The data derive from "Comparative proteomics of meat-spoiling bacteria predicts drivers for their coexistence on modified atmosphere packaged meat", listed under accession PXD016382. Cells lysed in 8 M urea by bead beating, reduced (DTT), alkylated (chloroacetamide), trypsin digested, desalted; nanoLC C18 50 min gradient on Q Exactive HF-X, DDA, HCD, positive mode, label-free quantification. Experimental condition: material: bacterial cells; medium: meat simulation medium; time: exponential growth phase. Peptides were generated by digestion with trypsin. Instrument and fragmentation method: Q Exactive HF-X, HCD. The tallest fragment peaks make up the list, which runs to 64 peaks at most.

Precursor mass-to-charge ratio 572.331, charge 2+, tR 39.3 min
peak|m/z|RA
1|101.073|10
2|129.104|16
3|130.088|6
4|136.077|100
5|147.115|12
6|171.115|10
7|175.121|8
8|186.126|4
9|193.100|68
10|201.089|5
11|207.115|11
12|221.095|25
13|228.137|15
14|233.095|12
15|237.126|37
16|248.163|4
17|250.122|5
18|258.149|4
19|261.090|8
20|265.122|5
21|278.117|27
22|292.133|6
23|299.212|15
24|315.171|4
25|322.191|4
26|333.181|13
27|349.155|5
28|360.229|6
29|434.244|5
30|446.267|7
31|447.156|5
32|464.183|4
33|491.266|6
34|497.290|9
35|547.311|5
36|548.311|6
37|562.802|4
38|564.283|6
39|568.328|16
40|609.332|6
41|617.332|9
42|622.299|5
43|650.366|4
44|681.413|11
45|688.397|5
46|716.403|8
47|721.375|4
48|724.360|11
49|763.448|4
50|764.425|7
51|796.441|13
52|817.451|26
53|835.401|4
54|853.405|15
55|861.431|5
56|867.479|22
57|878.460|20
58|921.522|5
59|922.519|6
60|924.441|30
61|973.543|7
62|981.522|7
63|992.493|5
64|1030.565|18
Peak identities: [(147.115, "y1"), (617.332, "y5"), (716.403, "y6"), (817.451, "y7"), (973.543, "y9"), (1030.565, "y10"), (171.115, "b2"), (228.137, "b3"), (129.104, "y1-H2O"), (130.088, "y1-NH3"), (258.149, "y2-NH3"), (101.073, "Imm-Q")]
Putative peptide: IGGVTVNDLQK 90%
Mods: none | Chemical formula: C49H86N14O17 | Explained intensity: 18% | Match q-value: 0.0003 | Observed mass: 1142.647 Da
Another precursor seems to contribute: GYAEDYLGEK, 2+, precursor 572.77. Ions: b2 221.095, b3 292.133, y3 333.181, y4 446.267, y5 609.332, y6 724.360, y7 853.405, y8 924.441